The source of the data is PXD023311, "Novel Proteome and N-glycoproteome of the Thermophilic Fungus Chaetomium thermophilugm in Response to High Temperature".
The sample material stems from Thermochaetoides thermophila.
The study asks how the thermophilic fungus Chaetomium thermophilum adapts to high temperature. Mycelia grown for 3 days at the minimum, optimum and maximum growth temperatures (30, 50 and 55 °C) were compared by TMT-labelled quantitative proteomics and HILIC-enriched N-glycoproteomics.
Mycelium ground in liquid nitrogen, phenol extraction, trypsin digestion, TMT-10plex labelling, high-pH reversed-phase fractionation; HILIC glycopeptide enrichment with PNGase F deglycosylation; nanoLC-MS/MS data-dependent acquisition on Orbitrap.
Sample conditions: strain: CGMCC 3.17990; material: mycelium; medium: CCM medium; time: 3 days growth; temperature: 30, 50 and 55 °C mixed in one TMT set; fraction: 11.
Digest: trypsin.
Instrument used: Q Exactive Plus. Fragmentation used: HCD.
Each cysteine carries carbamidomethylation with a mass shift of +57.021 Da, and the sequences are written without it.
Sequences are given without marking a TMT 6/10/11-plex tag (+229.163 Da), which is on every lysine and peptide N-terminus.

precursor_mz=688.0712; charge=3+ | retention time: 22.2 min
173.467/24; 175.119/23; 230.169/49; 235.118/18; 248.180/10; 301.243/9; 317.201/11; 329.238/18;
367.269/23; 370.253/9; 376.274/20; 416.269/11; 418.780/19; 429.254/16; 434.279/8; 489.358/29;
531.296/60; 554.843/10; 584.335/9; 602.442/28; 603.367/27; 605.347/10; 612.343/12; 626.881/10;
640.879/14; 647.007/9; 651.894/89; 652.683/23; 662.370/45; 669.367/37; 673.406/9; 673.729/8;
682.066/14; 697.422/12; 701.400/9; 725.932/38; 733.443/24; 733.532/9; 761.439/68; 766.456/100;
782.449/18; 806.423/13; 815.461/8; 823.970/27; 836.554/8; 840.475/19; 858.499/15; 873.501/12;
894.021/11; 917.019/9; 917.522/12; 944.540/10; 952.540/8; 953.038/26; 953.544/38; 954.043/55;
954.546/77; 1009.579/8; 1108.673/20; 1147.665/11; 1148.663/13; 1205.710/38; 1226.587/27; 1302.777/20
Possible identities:
- SVN[Deamidated]GLRPVNLIGPPAATR (confident, 99%)
Modifications: deamidation on N3
Calculated monoisotopic mass: 2061.1898 Da
Precursor mass error: +1.0 ppm
Share of listed intensity explained: 43%
Bonds covered: 14 of 17
Source protein: K Homology domain-containing protein (CTHT_0000680, G0RYV2)
Location: 334-351
Precursor neutral mass: 2061.192 Da
Residues whose order the peaks leave open: G4-L5, P13-A15
Assignments:
173.467/24 = n/a; 175.119/23 = y1; 230.169/49 = cleaved tag; 235.118/18 = n/a; 248.180/10 = n/a; 301.243/9 = n/a; 317.201/11 = b1; 329.238/18 = n/a;
367.269/23 = n/a; 370.253/9 = n/a; 376.274/20 = n/a; 416.269/11 = b2; 418.780/19 = n/a; 429.254/16 = b6++; 434.279/8 = n/a; 489.358/29 = n/a;
531.296/60 = b3; 554.843/10 = n/a; 584.335/9 = b9++; 602.442/28 = n/a; 603.367/27 = n/a; 605.347/10 = n/a; 612.343/12 = y6; 626.881/10 = n/a;
640.879/14 = b10++; 647.007/9 = n/a; 651.894/89 = n/a; 652.683/23 = n/a; 662.370/45 = n/a; 669.367/37 = y7; 673.406/9 = a5; 673.729/8 = n/a;
682.066/14 = precursor-H2O+++; 697.422/12 = b11++; 701.400/9 = b5; 725.932/38 = b12++; 733.443/24 = n/a; 733.532/9 = n/a; 761.439/68 = n/a; 766.456/100 = y15++;
782.449/18 = y8; 806.423/13 = n/a; 815.461/8 = y16-NH3++; 823.970/27 = y16++; 836.554/8 = n/a; 840.475/19 = b6-NH3; 858.499/15 = b15++; 873.501/12 = y17++;
894.021/11 = b16++; 917.019/9 = n/a; 917.522/12 = n/a; 944.540/10 = b17++; 952.540/8 = n/a; 953.038/26 = n/a; 953.544/38 = n/a; 954.043/55 = n/a;
954.546/77 = b7; 1009.579/8 = y10; 1108.673/20 = n/a; 1147.665/11 = n/a; 1148.663/13 = n/a; 1205.710/38 = n/a; 1226.587/27 = n/a; 1302.777/20 = n/a